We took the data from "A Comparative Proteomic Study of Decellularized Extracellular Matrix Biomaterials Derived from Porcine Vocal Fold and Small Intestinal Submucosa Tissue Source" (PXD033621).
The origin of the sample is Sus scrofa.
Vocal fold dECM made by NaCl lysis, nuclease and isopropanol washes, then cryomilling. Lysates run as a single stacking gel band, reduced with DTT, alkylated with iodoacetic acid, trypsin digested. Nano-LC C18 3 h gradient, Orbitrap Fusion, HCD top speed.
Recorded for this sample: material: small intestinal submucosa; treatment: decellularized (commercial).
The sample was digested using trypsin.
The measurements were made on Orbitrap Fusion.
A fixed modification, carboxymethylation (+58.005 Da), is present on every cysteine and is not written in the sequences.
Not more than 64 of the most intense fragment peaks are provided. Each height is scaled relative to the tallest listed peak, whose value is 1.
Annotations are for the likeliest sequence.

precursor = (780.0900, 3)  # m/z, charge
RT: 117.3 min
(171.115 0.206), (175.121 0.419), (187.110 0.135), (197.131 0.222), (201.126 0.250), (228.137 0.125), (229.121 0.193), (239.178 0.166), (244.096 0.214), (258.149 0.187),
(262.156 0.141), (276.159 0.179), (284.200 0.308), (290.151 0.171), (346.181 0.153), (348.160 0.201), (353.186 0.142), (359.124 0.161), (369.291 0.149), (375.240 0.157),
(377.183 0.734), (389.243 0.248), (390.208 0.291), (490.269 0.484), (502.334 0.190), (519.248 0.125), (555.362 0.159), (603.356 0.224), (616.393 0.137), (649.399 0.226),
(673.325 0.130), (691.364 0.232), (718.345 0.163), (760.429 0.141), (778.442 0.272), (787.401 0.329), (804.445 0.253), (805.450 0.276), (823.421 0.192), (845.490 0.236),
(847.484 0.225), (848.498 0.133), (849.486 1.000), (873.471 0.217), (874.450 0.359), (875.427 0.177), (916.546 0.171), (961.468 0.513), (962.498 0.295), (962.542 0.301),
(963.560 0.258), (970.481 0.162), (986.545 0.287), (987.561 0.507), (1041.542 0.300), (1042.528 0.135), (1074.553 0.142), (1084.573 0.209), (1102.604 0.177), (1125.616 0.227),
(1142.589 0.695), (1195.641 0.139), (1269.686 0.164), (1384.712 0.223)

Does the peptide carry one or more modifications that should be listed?
No modifications to list.

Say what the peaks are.
276.159 y2+; 389.243 y3+; 502.334 y4+; 649.399 y5+; 778.442 y6+; 849.486 y7+; 1269.686 y11+; 1384.712 y12+; 171.115 b2+; 284.200 b3+; 555.362 b6+; 258.149 y2-H2O+; 760.429 y6-H2O+; 962.498 y18-H2O++; 1195.641 b13-H2O+; 348.160 internal-AEF; 390.208 internal-EFL

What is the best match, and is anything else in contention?
VALITGITGQDGSYLAEFLLEK, probability 0.99

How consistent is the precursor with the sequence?
A theoretical m/z of 780.0895 puts the error at +0.6 ppm.

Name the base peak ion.
The peak at m/z 849.486 is assigned to y7+, which represents the last 7 residues (AEFLLEK), charge 1+.

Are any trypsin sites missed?
Zero.